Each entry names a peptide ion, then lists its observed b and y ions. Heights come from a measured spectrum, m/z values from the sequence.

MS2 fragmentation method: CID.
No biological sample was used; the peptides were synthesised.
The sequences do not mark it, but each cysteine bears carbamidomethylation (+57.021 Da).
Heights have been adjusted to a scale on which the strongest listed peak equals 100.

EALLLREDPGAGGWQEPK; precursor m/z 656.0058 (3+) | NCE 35
    [801.39,100.00%] "y7+"
    [513.75,72.02%] "y10++"
    [770.38,68.70%] "y14++"
    [583.31,53.52%] "b11++"
    [713.84,39.89%] "y13++"
    [744.37,39.79%] "y6+"
    [826.92,33.30%] "y15++"
    [401.20,30.76%] "y7++"
    [940.51,23.40%] "b8+"
    [883.47,22.29%] "y16++"
    [611.82,21.51%] "b12++"
    [687.35,20.78%] "y5+"
    [436.72,18.14%] "y8++"
    [501.27,18.14%] "y4+"
    [1026.50,16.56%] "y10+"
    [373.21,16.14%] "y3+"
    [547.80,14.83%] "b10++"
    [861.93,14.01%] "b16++"
    [244.17,13.66%] "y2+"
    [872.43,11.10%] "y8+"
    [929.45,10.53%] "y9+"
    [640.34,9.83%] "b13++"
    [571.27,9.70%] "y11++"
    [427.26,6.73%] "b4+"
    [733.38,6.73%] "b14++"
    [470.76,5.20%] "b8++"
    [540.34,5.06%] "b5+"
    [635.79,5.01%] "y12++"
    [344.18,4.09%] "y5++"
    [314.17,3.88%] "b3+"
    [519.28,3.76%] "b9++"
    [910.45,3.04%] "b17++"
    [1165.62,2.92%] "b11+"
    [825.48,2.41%] "b7+"
    [1094.58,2.35%] "b10+"
    [696.44,1.68%] "b6+"
    [465.23,1.38%] "y9++"
    [1279.66,1.19%] "b13+"
    [1037.56,0.87%] "b9+"
    [201.09,0.85%] "b2+"
    [918.98,0.73%] "y17++"
    [413.25,0.57%] "b7++"
    [1141.53,0.55%] "y11+"
    [348.72,0.46%] "b6++"
    [251.14,0.39%] "y4++"
    [1222.64,0.37%] "b12+"
    [187.11,0.11%] "y3++"
    [1270.57,0.08%] "y12+"
    [1465.74,0.07%] "b14+"

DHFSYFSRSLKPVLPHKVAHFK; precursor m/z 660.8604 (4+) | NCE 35
    [796.78,100.00%] "y20+++"
    [797.33,100.00%] "b6+"
    [747.76,41.67%] "y19+++"
    [832.11,31.52%] "b21+++"
    [253.09,23.18%] "b2+"
    [482.28,22.56%] "y8++"
    [636.88,18.71%] "y11++"
    [839.44,17.99%] "b14++"
    [963.55,15.47%] "y8+"
    [729.44,15.23%] "y6+"
    [601.35,14.95%] "y5+"
    [680.70,13.77%] "b17+++"
    [638.00,13.42%] "b16+++"
    [400.16,10.61%] "b3+"
    [684.84,9.24%] "b11++"
    [713.72,7.88%] "b18+++"
    [294.18,5.90%] "y2+"
    [866.50,5.81%] "y7+"
    [620.79,5.40%] "b10++"
    [592.31,5.04%] "b15+++"
    [800.99,5.03%] "y14++"
    [559.96,4.68%] "b14+++"
    [615.37,4.32%] "y16+++"
    [564.25,4.30%] "b9++"
    [433.75,4.09%] "y7++"
    [956.50,3.96%] "b16++"
    [538.82,3.90%] "y9++"
    [733.36,3.70%] "b12++"
    [757.47,3.66%] "y13++"
    [502.28,3.34%] "y4+"
    [1240.57,3.30%] "b10+"
    [365.22,3.25%] "y6++"
    [586.36,3.10%] "y15+++"
    [700.93,3.05%] "y12++"
    [650.26,3.01%] "b5+"
    [718.75,2.94%] "y18+++"
    [884.36,2.41%] "b7+"
    [1127.49,2.20%] "b9+"
    [842.47,2.04%] "y21+++"
    [520.73,1.91%] "b8++"
    [431.24,1.87%] "y3+"
    [487.19,1.73%] "b4+"
    [1076.64,1.51%] "y9+"
    [1175.70,1.39%] "y10+"
    [522.27,1.23%] "b13+++"
    [887.97,1.17%] "b15++"
    [424.92,1.15%] "y11+++"
    [1272.76,1.03%] "y11+"
    [1368.67,0.93%] "b11+"
    [922.55,0.92%] "y16++"
    [489.25,0.90%] "b12+++"
    [1077.62,0.90%] "y18++"
    [1040.46,0.81%] "b8+"
    [1105.60,0.78%] "b19++"
    [243.82,0.68%] "y6+++"
    [244.10,0.68%] "b4++"
    [201.12,0.67%] "y5+++"
    [414.20,0.66%] "b10+++"
    [347.49,0.52%] "b8+++"
    [534.33,0.50%] "y14+++"
    [1020.54,0.47%] "b17++"
    [399.17,0.47%] "b6++"
    [1194.67,0.34%] "y20++"
    [392.57,0.33%] "y10+++"
    [359.55,0.31%] "y9+++"
    [505.32,0.27%] "y13+++"
    [216.12,0.23%] "y3++"
    [301.18,0.16%] "y5++"
    [1070.08,0.12%] "b18++"
    [1263.20,0.12%] "y21++"
    [1247.66,0.04%] "b21++"
    [1513.94,0.04%] "y13+"

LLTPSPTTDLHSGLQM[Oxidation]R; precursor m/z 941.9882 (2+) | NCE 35
    [778.38,100.00%] "y14++"
    [828.90,44.80%] "y15++"
    [686.34,18.68%] "y12++"
    [957.49,16.81%] "y8+"
    [707.35,14.10%] "y6+"
    [1371.67,13.23%] "y12+"
    [844.41,11.18%] "y7+"
    [1176.63,9.97%] "b11+"
    [1555.75,9.04%] "y14+"
    [926.48,7.12%] "b9+"
    [729.85,6.21%] "y13++"
    [620.32,5.58%] "y5+"
    [1072.52,5.45%] "y9+"
    [1263.66,4.41%] "b12+"
    [1433.76,3.52%] "b14+"
    [1173.57,3.07%] "y10+"
    [1458.70,2.84%] "y13+"
    [450.21,2.25%] "y3+"
    [885.45,2.12%] "y16++"
    [328.22,1.73%] "b3+"
    [1039.57,1.66%] "b10+"
    [781.41,1.36%] "b15++"
    [1561.82,1.28%] "b15+"
    [811.46,1.28%] "b8+"
    [1274.62,1.20%] "y11+"
    [563.30,1.18%] "y4+"
    [512.31,1.13%] "b5+"
    [1708.86,0.98%] "b16+"
    [322.15,0.93%] "y2+"
    [609.36,0.90%] "b6+"
    [1656.80,0.86%] "y15+"
    [1320.68,0.83%] "b13+"
    [710.41,0.75%] "b7+"
    [637.81,0.48%] "y11++"
    [587.29,0.19%] "y10++"
    [717.39,0.14%] "b14++"
    [632.33,0.12%] "b12++"
    [425.28,0.08%] "b4+"

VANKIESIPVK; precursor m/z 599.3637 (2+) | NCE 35
    [785.48,100.00%] "y7+"
    [514.31,91.21%] "y9++"
    [343.23,68.55%] "y3+"
    [672.39,64.79%] "y6+"
    [855.49,47.12%] "b8+"
    [549.83,32.89%] "y10++"
    [1027.61,32.20%] "y9+"
    [526.31,26.32%] "b10++"
    [526.33,26.32%] "b5+"
    [543.35,26.27%] "y5+"
    [655.38,17.09%] "b6+"
    [1051.61,16.31%] "b10+"
    [913.57,15.43%] "y8+"
    [413.25,14.31%] "b4+"
    [457.29,9.81%] "y8++"
    [456.32,7.99%] "y4+"
    [285.16,7.22%] "b3+"
    [742.41,5.55%] "b7+"
    [246.18,3.64%] "y2+"
    [171.11,2.25%] "b2+"
    [952.55,2.25%] "b9+"
    [476.78,1.21%] "b9++"
    [1098.65,0.99%] "y10+"
    [428.25,0.98%] "b8++"
    [272.18,0.50%] "y5++"
    [328.19,0.31%] "b6++"
    [393.24,0.31%] "y7++"
    [336.70,0.06%] "y6++"